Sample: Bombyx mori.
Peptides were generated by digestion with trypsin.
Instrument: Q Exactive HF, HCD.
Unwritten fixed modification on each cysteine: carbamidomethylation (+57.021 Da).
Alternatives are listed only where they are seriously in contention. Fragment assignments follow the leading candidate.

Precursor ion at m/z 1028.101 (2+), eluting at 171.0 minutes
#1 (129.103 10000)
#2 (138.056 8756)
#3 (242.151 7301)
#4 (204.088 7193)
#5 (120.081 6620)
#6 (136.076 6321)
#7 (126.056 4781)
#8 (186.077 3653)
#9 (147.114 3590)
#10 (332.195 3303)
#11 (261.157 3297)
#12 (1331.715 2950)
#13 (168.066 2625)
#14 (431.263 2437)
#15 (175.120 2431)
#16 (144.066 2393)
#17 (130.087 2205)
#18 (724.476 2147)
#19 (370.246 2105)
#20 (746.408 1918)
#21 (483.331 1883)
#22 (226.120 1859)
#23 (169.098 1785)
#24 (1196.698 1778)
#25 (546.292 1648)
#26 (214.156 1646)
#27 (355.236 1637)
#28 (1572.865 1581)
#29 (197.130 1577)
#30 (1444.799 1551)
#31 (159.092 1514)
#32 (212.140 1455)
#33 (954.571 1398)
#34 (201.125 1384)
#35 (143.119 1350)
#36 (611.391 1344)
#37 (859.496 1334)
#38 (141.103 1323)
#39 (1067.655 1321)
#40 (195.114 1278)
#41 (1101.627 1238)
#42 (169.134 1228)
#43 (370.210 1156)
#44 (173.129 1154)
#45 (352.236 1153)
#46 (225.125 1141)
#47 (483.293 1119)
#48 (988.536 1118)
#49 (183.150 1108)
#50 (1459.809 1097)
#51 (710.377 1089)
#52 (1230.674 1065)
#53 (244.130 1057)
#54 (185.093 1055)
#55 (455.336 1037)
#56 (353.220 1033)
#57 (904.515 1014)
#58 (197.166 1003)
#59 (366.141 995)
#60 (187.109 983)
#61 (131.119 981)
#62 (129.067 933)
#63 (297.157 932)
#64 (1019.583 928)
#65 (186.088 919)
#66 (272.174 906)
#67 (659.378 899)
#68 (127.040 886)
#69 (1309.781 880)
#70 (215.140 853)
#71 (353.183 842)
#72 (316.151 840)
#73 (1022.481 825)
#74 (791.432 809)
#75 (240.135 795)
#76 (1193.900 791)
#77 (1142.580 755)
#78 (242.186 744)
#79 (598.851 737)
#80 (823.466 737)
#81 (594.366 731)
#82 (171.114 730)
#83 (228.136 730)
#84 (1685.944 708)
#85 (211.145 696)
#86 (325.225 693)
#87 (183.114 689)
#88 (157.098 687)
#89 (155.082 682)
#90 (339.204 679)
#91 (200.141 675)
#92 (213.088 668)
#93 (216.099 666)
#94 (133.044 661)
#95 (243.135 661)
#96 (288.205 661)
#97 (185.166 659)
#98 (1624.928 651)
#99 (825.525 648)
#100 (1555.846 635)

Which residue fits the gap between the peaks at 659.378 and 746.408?
The separation is 87.030, consistent with serine (S) at residue mass 87.032.

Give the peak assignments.
147.114 (y1 +K); 261.157 (y2 +N); 332.195 (y3 +A); 431.263 (y4 +V); 546.292 (y5 +D); 659.378 (y6 +L); 746.408 (y7 +S); 859.496 (y8 +L); 988.536 (y9 +E); 1101.627 (y10 +L); 1230.674 (y11 +E); 1331.715 (y12 +T); 1444.799 (y13 +I); 1572.865 (y14 +Q); 1685.944 (y15 +I); 242.186 (b2 +KL); 370.246 (b3 +Q); 483.331 (b4 +I); 611.391 (b5 +Q); 724.476 (b6 +I); 825.525 (b7 +T); 954.571 (b8 +E); 1067.655 (b9 +L); 1196.698 (b10 +E); 598.851 (b10^2+); 1309.781 (b11 +L); 1624.928 (b14 +SLD); 129.103 (y1-18); 130.087 (y1-17); 244.130 (y2-17); 1555.846 (y14-17); 352.236 (b3-18); 353.220 (b3-17); 594.366 (b5-17); 455.336 (a4); 1019.583 (precursor-17^2+); 316.151 (internal-SLD); 355.236 (internal-LQI); 370.210 (internal-QIQ); 483.293 (internal-LQIQ)

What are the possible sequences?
{"KLQIQITELELSLDVANK": "confident"}

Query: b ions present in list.
b2, b3, b4, b5, b6, b7, b8, b9, b10, b11 and b14.

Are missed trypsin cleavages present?
Yes: after K1 (1 in all).

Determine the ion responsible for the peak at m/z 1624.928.
The peak at m/z 1624.928 comes from b14, that is, the first 14 residues (KLQIQITELELSLD), charge 1+.